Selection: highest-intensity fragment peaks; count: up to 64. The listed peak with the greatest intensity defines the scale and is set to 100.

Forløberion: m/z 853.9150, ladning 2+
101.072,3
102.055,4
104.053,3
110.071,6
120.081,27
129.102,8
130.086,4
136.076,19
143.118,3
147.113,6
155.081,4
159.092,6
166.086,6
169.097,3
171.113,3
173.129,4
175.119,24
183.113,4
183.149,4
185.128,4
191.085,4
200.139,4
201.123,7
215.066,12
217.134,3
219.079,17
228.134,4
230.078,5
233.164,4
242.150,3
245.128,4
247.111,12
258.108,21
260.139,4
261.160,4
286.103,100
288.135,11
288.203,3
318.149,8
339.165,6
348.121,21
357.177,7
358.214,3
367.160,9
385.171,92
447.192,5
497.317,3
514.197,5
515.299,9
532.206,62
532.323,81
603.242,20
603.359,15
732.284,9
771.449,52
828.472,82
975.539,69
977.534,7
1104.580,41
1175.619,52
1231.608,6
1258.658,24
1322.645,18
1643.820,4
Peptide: [+42.0106]-GDAVM[+15.9949]AEFGPAAPFLR - 99%
Modified residues: acetylation on the N-terminus and oxidation on M5
Elemental formula: C77H115N19O23S
Calculated monoisotopic mass: 1705.8134 Da
Explained intensity: 87%
Bond coverage: 12 of 15
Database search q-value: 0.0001
From protein: Slow myosin heavy chain 2 (smyhc2, B6IDE1)
Ion assignments: 175.12 is y1; 288.20 is y2; 532.32 is y4; 603.36 is y5; 771.45 is y7; 828.47 is y8; 975.54 is y9; 1104.58 is y10; 1175.62 is y11; 1322.65 is y12; 215.07 is b2; 286.10 is b3; 385.17 is b4; 532.21 is b5; 603.24 is b6; 732.28 is b7; 515.30 is y4-17; 1258.66 is y12-64; 367.16 is b4-18; 514.20 is b5-18; 258.11 is a3; 357.18 is a4; 143.12 is int AV-28; 155.08 is int GP; 169.10 is int PA; 171.11 is int AV; 191.09 is int M[+15.9949]A-28; 217.13 is int PF-28; 219.08 is int M[+15.9949]A; 233.16 is int FL-28; 245.13 is int PF; 247.11 is int VM[+15.9949]; 261.16 is int FL; 318.15 is int AVM[+15.9949]; 348.12 is int M[+15.9949]AE; 358.21 is int PFL; 447.19 is int VM[+15.9949]AE; 102.06 is imm(E); 104.05 is imm(M); 120.08 is imm(F)

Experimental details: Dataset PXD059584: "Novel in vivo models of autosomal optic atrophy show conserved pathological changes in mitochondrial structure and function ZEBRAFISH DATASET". Material from Danio rerio was analysed. The sample: material: larval heads. The proteins had been digested by trypsin. What were the spectra measured on? Q Exactive. Processing: isotope clusters collapsed and converted to charge 1; other peaks left as measured.